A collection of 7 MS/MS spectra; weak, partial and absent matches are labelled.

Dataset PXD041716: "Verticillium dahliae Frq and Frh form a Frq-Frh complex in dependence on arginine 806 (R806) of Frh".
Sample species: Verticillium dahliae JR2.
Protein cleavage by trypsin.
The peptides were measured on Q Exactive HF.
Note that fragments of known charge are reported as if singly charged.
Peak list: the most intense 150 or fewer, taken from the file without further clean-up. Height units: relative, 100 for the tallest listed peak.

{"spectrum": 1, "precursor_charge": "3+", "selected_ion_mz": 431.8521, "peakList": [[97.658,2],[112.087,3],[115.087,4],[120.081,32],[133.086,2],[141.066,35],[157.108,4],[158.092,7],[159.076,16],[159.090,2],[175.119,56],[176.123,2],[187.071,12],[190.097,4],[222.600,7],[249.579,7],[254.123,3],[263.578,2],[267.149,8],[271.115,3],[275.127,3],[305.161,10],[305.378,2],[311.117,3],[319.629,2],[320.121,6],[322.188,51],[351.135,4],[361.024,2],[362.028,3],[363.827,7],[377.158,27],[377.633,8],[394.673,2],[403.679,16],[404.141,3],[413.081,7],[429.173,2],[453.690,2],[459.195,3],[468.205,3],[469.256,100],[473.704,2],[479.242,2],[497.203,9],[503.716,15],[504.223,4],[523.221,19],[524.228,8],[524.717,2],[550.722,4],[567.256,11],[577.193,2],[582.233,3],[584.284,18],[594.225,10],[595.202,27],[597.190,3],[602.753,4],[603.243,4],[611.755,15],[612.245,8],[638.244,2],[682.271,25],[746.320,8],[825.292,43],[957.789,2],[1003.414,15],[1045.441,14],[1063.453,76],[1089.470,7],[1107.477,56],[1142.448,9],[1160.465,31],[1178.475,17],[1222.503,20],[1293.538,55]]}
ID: ADTAEALDFFR with a calcium ion in place of two protons (+37.947 Da); the site is not settled
Posterior probability: 90%
Explained peaks: y1 (175.119) | y2 (322.188) | y3 (469.256) | y4 (584.284) | y7 2+ (468.205) | y8 2+ (503.716) | y9 (1107.477) | y10 (1222.503) | y10 2+ (611.755) | b2 (187.071) | b6 (597.190) | b8 (825.292) | y1-H2O (157.108) | y1-NH3 (158.092) | y2-NH3 (305.161) | y4-NH3 (567.256) | y7-H2O 2+ (459.195) | y9-H2O (1089.470) | y10-H2O 2+ (602.753) | y10-NH3 2+ (603.243) | a2 (159.076) | precursor (1293.538) | Imm-R-NH3 (112.087) | Imm-F (120.081) | y1 isotope (176.123)

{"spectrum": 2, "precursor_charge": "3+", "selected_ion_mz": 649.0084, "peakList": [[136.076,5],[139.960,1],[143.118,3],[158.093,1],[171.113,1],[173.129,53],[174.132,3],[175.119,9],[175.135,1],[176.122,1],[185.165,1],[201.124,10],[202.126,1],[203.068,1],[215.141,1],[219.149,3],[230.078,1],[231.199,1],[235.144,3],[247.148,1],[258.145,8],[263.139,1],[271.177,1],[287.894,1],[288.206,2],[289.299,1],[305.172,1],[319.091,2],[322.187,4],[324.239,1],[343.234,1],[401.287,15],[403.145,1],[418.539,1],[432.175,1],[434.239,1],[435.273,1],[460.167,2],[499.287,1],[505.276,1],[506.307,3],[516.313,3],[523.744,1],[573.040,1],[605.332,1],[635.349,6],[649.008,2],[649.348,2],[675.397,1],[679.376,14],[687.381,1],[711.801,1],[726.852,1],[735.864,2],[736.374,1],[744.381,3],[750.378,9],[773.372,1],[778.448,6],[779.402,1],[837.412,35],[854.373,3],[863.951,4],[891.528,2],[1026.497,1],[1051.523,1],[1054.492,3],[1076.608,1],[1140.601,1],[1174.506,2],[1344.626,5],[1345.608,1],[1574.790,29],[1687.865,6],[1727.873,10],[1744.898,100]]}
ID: no peptide assigned

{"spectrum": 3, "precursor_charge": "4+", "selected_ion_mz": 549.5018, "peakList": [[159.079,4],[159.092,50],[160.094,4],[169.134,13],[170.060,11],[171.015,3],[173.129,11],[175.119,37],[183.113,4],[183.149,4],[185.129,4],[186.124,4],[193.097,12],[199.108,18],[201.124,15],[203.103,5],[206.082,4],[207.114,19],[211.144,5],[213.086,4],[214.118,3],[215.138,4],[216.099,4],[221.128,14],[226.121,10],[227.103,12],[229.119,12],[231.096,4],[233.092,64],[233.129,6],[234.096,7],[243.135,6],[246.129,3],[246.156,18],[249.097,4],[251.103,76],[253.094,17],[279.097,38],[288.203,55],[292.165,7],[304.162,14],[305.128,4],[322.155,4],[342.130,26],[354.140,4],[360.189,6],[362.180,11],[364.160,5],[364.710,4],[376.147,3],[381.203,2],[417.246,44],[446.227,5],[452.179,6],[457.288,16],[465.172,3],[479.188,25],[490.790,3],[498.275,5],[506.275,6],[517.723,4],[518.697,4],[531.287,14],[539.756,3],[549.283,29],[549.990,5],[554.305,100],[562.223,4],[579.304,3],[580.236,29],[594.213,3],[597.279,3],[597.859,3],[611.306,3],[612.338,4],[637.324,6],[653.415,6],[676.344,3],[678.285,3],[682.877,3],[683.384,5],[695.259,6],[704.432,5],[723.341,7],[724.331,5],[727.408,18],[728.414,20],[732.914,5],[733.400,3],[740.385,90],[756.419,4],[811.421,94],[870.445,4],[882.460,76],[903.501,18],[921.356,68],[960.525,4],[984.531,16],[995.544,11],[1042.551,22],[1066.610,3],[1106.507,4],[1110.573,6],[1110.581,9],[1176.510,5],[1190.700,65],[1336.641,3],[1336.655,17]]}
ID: YDPEHDTPEDLAAWHLER isolated at M+1
Posterior probability: 99%
Mods: none
Explained peaks: y1 (175.119) | y2 (304.162) | y3 (417.246) | y4 (554.305) | y5 (740.385) | y6 (811.421) | y7 (882.460) | y8 (995.544) | y8 2+ (498.275) | y9 (1110.573) | y11 (1336.655) | y11 3+ (446.227) | b2 (279.097) | b3 (376.147) | y5-NH3 2+ (362.180) | y10-H2O 2+ (611.306) | a2 (251.103) | int LA (185.129) | int TP (199.108) | int DL-CO (201.124) | int DP (213.086) | int LE-CO (215.138) | int PE (227.103) | int DL (229.119) | int LE (243.135) | int HD (253.094) | int DPE (342.130) | int HDT (354.140) | int PEH (364.160) | int DPEH (479.188) | int PEHDT (580.236) | Imm-W (159.092) | Imm-W isotope (160.094)

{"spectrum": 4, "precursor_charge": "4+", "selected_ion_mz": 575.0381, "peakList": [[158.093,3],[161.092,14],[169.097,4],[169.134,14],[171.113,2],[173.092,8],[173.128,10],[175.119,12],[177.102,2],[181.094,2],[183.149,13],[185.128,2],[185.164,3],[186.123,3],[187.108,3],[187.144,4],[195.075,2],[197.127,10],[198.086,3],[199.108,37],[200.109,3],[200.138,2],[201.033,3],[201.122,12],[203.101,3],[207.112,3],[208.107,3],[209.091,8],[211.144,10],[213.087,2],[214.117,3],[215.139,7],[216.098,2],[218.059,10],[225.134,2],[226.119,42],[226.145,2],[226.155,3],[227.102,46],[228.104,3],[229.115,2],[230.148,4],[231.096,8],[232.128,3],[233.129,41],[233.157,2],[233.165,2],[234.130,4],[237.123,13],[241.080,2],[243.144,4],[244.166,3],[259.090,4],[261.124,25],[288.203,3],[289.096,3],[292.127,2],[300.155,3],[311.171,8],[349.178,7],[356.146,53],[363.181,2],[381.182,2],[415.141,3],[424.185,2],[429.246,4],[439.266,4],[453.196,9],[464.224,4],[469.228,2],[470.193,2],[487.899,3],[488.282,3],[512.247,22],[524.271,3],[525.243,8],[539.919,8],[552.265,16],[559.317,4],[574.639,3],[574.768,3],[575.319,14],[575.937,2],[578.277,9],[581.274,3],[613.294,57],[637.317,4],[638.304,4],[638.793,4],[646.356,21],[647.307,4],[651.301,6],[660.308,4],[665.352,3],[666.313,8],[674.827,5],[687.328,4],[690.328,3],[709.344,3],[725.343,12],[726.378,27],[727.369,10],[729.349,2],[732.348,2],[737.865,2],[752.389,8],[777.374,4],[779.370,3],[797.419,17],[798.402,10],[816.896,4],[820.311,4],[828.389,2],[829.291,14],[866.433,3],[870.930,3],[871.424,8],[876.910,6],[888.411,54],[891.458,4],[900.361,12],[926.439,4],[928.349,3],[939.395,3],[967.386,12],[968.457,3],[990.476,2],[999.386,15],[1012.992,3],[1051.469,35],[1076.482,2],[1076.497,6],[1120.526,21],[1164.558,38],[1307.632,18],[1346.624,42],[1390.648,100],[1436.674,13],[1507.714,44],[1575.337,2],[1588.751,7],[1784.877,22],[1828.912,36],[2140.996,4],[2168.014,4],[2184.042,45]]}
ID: unassigned

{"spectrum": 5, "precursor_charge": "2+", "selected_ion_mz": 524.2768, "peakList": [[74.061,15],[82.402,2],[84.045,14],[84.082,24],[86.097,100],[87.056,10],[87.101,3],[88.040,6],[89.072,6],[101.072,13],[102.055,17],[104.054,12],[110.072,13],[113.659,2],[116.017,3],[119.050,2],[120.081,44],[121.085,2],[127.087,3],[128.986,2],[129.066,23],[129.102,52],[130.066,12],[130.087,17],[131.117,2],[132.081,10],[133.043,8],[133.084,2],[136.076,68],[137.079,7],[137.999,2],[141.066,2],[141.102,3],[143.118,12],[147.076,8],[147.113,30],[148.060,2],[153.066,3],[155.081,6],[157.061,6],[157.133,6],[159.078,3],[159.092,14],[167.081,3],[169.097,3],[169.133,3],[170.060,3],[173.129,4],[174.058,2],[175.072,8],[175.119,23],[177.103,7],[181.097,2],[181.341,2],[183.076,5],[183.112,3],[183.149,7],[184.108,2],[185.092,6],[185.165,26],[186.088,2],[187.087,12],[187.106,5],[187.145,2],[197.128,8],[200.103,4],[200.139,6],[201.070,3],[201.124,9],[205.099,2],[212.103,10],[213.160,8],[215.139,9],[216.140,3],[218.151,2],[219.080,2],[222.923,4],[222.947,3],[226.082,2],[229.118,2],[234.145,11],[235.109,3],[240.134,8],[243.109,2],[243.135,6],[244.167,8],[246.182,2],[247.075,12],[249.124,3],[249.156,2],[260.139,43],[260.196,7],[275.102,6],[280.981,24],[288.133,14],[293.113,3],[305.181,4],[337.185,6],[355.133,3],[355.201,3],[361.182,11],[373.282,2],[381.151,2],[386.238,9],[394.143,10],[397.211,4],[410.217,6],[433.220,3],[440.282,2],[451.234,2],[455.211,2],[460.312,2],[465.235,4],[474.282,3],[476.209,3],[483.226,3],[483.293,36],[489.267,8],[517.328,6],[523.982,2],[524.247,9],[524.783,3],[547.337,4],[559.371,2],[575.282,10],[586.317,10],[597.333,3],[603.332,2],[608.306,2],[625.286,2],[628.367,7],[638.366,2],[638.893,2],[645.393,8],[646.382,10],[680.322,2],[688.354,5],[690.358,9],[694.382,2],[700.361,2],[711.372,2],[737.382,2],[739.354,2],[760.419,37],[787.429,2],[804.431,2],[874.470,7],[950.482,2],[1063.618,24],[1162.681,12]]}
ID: TWDQGSLLK
Posterior probability: 80%
Explained peaks: y1 (147.113) | y2 (260.196) | y3 (373.282) | y4 (460.312) | y5 (517.328) | y6 (645.393) | y7 (760.419) | b2 (288.133) | y1-H2O (129.102) | y1-NH3 (130.087) | y6-NH3 (628.367) | y8-NH3 2+ (465.235) | a1 (74.061) | a2 (260.139) | Imm-Q-NH3 (84.045) | Imm-K-NH3 (84.082) | Imm-L/I (86.097) | Imm-D (88.040) | Imm-Q (101.072) | Imm-W (159.092) | Imm-L/I isotope (87.101)

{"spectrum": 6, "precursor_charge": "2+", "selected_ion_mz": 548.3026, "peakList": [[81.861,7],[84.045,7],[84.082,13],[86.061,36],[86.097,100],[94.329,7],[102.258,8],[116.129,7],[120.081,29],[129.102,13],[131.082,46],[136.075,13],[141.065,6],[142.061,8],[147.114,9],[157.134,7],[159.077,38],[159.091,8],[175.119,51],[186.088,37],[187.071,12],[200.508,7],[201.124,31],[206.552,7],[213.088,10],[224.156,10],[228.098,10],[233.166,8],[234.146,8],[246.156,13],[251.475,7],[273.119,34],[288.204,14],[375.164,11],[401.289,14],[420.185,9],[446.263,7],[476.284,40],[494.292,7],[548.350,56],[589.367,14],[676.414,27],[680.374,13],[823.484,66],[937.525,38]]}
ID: [Carbamidomethyl]-TNFQFILR
Posterior probability: 85%
Mods: carbamidomethylation on the N-terminus
Explained peaks: y1 (175.119) | y2 (288.204) | y3 (401.289) | y5 (676.414) | y6 (823.484) | y7 (937.525) | b1 (159.077) | b2 (273.119) | b3 (420.185) | a1 (131.082) | Imm-Q-NH3 (84.045) | Imm-L/I (86.097) | Imm-F (120.081)

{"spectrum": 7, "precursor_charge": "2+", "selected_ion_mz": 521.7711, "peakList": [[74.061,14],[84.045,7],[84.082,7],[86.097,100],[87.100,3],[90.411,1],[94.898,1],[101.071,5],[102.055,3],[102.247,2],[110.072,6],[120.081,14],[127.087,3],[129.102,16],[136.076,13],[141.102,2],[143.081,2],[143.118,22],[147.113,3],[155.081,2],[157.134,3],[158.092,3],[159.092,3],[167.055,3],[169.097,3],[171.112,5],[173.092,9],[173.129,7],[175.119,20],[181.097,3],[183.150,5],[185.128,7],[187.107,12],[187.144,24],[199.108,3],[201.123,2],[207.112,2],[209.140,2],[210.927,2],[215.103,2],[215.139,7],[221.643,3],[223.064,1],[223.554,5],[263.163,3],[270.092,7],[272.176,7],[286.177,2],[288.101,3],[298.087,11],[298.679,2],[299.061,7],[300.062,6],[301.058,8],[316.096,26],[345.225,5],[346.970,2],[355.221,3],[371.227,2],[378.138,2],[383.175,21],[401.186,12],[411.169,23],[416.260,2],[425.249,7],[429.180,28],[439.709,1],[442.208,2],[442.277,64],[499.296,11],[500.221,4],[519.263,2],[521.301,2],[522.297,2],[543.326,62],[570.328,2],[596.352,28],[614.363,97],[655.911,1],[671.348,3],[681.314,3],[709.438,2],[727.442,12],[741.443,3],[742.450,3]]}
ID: C[Pyro-carbamidomethyl]ATLATPAVR
Posterior probability: 70%
Explained peaks: y1 (175.119) | y3 (345.225) | y4 (442.277) | y5 (543.326) | y6 (614.363) | y7 (727.442) | b3 (316.096) | b4 (429.180) | b5 (500.221) | y1-NH3 (158.092) | y4-NH3 (425.249) | y5-H2O 2+ (263.163) | y6-H2O (596.352) | y6-H2O 2+ (298.679) | y7-H2O (709.438) | y7-H2O 2+ (355.221) | b3-H2O (298.087) | b4-H2O (411.169) | a3 (288.101) | a4 (401.186) | int PA-CO (141.102) | int AV-CO (143.118) | int AT-H2O (155.081) | int LA-CO (157.134) | int PA (169.097) | int AV (171.112) | int AT (173.092) | int TP-H2O (181.097) | int LA (185.128) | int TL-CO (187.144) | int TP (199.108) | int TL (215.139) | int ATL (286.177) | Imm-T (74.061) | Imm-L/I (86.097) | Imm-L/I isotope (87.100)